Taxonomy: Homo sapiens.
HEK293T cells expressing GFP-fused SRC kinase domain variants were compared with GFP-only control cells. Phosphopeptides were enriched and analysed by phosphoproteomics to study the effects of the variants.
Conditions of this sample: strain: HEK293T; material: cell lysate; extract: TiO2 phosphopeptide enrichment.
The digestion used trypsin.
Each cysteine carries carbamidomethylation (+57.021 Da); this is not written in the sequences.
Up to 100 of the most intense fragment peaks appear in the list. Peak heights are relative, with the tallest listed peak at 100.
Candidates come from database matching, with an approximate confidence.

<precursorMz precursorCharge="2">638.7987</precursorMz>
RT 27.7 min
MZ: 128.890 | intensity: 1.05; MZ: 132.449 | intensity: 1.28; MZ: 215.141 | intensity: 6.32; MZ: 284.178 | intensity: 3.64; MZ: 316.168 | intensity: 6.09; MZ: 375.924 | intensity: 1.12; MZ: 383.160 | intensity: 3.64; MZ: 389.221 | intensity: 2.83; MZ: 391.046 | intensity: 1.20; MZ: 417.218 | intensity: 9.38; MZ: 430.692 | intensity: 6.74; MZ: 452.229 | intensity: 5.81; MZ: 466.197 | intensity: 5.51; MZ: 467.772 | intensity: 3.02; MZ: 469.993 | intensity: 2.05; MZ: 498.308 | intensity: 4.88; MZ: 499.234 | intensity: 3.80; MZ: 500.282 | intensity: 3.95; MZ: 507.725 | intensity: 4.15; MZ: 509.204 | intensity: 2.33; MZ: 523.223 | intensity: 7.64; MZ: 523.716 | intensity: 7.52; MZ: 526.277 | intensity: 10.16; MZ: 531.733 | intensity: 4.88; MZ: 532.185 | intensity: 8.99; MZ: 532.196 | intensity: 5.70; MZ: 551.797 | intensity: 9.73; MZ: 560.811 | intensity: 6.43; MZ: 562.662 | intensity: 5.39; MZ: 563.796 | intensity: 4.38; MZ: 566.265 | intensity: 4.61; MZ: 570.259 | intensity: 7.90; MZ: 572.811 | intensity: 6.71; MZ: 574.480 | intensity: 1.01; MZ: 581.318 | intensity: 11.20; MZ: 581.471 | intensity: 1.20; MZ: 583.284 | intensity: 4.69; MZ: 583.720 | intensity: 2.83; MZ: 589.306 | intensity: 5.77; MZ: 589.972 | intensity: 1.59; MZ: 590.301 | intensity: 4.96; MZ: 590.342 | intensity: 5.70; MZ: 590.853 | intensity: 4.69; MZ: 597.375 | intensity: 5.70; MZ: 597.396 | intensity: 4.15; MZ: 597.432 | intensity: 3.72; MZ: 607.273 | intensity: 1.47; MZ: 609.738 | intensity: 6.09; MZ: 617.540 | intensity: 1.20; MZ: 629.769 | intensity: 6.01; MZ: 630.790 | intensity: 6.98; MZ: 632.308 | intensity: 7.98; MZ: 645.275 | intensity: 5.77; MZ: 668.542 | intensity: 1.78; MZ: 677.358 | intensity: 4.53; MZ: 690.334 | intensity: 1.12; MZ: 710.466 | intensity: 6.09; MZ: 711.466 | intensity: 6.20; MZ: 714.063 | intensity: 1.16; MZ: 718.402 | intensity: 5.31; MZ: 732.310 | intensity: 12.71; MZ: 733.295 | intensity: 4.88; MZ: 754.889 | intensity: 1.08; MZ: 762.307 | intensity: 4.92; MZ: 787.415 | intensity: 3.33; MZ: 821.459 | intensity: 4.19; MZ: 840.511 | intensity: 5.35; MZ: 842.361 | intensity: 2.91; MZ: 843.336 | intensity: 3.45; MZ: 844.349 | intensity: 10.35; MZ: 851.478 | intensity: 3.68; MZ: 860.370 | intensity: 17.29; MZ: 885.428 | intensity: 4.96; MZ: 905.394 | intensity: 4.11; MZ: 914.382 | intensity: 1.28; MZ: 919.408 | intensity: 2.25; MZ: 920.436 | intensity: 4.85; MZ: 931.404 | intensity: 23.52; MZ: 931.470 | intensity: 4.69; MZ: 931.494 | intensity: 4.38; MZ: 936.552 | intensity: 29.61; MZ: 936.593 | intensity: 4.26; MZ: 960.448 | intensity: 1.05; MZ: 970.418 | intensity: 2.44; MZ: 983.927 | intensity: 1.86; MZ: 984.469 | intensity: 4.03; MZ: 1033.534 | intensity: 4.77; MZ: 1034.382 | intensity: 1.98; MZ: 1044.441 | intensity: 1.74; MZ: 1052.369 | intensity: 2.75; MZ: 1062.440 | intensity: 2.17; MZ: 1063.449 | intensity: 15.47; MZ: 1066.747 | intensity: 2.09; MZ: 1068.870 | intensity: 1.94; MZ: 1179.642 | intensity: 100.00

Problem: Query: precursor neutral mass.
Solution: A neutral mass of 1275.583 Da follows from (m/z − 1.00728) × 2.

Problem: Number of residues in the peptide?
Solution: Residues: 11.

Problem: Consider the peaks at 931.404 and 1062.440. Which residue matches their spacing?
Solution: The match is methionine (M): gap 131.036, residue mass 131.040.

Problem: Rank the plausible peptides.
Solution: {"TLMAQSIY(+79.97)GGR": 0.90}

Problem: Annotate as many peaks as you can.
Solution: 215.141 (b2) | 316.168 (internal LMA) | 389.221 (a4) | 417.218 (b4) | 430.692 (y7++) | 466.197 (y8++) | 531.733 (y9++) | 532.196 (y4) | 632.308 (b6) | 645.275 (y5) | 732.310 (y6) | 842.361 (y7-H2O) | 843.336 (y7-NH3) | 860.370 (y7) | 914.382 (y8-NH3) | 931.404 (y8) | 970.418 (b8-H2O) | 1044.441 (y9-H2O) | 1062.440 (y9)

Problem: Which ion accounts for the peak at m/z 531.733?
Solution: The signal at m/z 531.733 is annotated y9++: the last 9 residues (MAQSIYGGR), charge 2+.

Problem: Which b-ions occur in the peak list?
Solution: b2, b4 and b6.

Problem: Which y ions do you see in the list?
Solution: y4, y5, y6, y7, y8 and y9.